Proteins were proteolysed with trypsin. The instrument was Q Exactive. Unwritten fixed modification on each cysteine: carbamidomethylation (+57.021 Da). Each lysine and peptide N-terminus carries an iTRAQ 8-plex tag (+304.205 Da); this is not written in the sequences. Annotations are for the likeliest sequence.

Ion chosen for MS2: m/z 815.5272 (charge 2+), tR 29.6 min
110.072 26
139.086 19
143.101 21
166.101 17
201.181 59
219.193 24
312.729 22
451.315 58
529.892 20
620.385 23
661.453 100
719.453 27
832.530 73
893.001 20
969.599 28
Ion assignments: 451.315 y1 +K, 661.453 y3 +PL, 620.385 b3 +TLT, 719.453 b4 +V, 832.530 b5 +L, 969.599 b6 +H, 110.072 H immonium
Matches:
#1 TLTVLHPLK, 99%
Formula: C62[13C]14H132N18[15N]2O18
Matched intensity: 62%
Bond coverage: 5 of 8
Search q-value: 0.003
Neutral mass: 1629.040 Da